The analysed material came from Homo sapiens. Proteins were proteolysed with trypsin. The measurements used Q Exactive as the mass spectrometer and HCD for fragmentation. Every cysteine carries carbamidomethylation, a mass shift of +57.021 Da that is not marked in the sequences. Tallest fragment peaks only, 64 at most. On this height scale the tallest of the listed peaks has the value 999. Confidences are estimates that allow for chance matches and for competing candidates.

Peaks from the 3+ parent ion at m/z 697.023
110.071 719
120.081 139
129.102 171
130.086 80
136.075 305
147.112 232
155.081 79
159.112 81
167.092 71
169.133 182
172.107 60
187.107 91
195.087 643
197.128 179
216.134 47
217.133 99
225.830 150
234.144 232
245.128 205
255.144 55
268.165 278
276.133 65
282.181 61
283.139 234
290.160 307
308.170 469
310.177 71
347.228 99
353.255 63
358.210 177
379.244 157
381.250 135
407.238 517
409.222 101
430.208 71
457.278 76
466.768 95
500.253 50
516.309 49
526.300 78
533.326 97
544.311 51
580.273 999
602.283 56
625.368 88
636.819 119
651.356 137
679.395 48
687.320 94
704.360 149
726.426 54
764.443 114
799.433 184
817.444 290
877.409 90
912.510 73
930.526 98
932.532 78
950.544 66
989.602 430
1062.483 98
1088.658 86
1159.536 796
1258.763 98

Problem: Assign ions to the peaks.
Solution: immonium F (120.081); y1-H2O (129.102); y1-NH3 (130.086); immonium Y (136.075); y1 (147.112); a2 (159.112); b2 (187.107); int(PVA) (268.165); int(PGQ) (283.139); y2 (310.177); int(PVAL) (381.250); int(PGQF) (430.208); y9++ (580.273); y4 (602.283); y10++ (636.819); b7 (704.360); b8-H2O (799.433); b8 (817.444); y6 (877.409); b9-H2O (912.510); b9 (930.526); y8 (1062.483); y9 (1159.536)

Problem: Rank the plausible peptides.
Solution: VSSYPVALIPGQFQEYYK [99%]

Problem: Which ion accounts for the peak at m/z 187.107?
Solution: You are looking at b2 at m/z 187.107, which corresponds to the first 2 residues (VS), charge 1+.

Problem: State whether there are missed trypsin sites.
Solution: Count: 0.

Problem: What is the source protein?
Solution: PHD finger protein 10 (PHF10, Q8WUB8), residues 250 to 267.

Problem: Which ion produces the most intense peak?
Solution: m/z 580.273 is assigned as y9++, that is, the last 9 residues (PGQFQEYYK), charge 2+.